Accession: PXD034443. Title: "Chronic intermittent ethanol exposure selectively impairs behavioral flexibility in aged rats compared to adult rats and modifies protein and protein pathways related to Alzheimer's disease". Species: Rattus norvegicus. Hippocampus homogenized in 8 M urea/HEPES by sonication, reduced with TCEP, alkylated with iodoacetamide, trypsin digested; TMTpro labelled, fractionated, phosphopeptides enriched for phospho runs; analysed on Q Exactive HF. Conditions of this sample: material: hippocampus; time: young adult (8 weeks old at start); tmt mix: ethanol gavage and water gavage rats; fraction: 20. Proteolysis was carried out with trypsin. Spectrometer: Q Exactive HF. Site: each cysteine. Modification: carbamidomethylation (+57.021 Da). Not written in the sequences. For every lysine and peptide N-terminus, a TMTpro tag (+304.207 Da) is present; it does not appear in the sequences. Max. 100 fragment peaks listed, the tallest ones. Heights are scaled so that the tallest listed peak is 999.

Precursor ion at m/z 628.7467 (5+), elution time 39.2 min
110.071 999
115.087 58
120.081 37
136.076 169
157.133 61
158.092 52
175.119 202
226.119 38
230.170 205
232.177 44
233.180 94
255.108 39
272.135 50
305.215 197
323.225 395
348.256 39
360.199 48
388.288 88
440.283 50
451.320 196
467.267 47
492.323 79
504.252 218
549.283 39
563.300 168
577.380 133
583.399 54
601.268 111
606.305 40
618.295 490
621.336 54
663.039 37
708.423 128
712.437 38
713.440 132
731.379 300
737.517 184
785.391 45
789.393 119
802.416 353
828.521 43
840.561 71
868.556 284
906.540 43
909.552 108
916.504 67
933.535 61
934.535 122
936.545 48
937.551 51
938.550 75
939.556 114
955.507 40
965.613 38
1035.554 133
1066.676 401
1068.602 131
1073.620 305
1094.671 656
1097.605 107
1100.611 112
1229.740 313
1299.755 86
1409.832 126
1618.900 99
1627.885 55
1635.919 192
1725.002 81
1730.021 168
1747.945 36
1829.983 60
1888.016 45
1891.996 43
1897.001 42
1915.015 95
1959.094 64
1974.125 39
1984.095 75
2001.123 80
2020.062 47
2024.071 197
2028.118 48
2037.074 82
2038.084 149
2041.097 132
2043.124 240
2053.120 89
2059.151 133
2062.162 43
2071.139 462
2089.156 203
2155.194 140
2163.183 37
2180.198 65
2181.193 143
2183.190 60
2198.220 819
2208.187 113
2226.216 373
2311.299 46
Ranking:
#1 EEPELRPRPPRPLESHLAINGSANR (prob. 90%)
PTMs: only the fixed ones
Calculated monoisotopic mass: 3138.6971 Da
Precursor mass error: +0.0 ppm
Bonds covered: 10 of 24
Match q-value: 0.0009
Taxon: Rattus norvegicus
Order not shown by the fragments: E1-E2, P3-E4, L5-L13, S15-L17, G21-S22, A23-N24
Identified fragments: 110.071 is immonium H, 158.092 is y1-NH3, 175.119 is y1, 272.135 is y2-NH3, 305.215 is whole tag, 360.199 is y3, 504.252 is y5, 563.300 is b2, 601.268 is y6-NH3, 618.295 is y6, 731.379 is y7, 785.391 is y8-NH3, 789.393 is b4, 802.416 is y8, 936.545 is b13++, 1984.095 is b14-NH3, 2001.123 is b14, 2071.139 is b15-NH3, 2208.187 is b16-NH3